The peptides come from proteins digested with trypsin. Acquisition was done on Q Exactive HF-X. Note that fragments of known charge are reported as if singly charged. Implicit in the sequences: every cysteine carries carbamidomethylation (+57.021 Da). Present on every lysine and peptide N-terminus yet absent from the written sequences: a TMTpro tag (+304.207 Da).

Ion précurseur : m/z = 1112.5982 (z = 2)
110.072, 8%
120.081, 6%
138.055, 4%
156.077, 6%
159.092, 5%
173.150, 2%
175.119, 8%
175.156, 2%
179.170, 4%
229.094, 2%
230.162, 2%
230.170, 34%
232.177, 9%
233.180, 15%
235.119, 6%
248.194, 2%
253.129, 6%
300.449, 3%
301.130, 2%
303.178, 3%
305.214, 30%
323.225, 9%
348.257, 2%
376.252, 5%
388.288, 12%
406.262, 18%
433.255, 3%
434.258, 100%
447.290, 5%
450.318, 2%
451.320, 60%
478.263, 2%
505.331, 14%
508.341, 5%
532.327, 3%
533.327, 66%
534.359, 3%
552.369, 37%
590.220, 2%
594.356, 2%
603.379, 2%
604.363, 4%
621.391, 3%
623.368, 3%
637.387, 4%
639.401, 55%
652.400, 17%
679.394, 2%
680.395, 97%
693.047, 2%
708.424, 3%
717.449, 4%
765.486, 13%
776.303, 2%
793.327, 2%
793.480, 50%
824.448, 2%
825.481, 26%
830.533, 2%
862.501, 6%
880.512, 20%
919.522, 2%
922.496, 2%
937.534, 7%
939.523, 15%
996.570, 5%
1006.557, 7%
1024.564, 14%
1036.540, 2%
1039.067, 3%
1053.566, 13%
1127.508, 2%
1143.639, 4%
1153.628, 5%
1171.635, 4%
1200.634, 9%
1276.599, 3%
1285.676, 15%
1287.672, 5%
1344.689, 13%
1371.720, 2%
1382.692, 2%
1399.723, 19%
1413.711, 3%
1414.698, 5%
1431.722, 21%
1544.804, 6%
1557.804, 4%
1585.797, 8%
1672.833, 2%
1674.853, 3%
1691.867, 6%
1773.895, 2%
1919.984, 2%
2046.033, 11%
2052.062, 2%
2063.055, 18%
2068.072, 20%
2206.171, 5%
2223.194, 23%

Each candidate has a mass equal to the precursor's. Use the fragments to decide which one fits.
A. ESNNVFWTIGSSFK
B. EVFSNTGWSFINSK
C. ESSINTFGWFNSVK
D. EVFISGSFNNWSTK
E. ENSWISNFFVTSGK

Option D: EVFISGSFNNWSTK.

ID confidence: 0.99
Fragment assignments:
- 120.081: F immonium
- 159.092: W immonium
- 229.094: internal NN
- 301.130: internal NW
- 305.214: intact tag
- 406.262: a(1)
- 434.258: b(1)
- 451.320: y(1)
- 505.331: a(2)
- 533.327: b(2)
- 534.359: y(2)-18
- 552.369: y(2)
- 621.391: y(3)-18
- 639.401: y(3)
- 652.400: a(3)
- 680.395: b(3)
- 765.486: a(4)
- 793.480: b(4)
- 825.481: y(4)
- 862.501: b(5)-18
- 880.512: b(5)
- 919.522: b(6)-18
- 922.496: y(5)-17
- 937.534: b(6)
- 939.523: y(5)
- 996.570: a(7)
- 1006.557: b(7)-18
- 1024.564: b(7)
- 1036.540: y(6)-17
- 1053.566: y(6)
- 1143.639: a(8)
- 1153.628: b(8)-18
- 1171.635: b(8)
- 1200.634: y(7)
- 1285.676: b(9)
- 1287.672: y(8)
- 1344.689: y(9)
- 1371.720: a(10)
- 1382.692: b(10)-17
- 1399.723: b(10)
- 1413.711: y(10)-18
- 1414.698: y(10)-17
- 1431.722: y(10)
- 1544.804: y(11)
- 1557.804: a(11)
- 1585.797: b(11)
- 1672.833: b(12)
- 1674.853: y(12)-17
- 1691.867: y(12)
- 1773.895: b(13)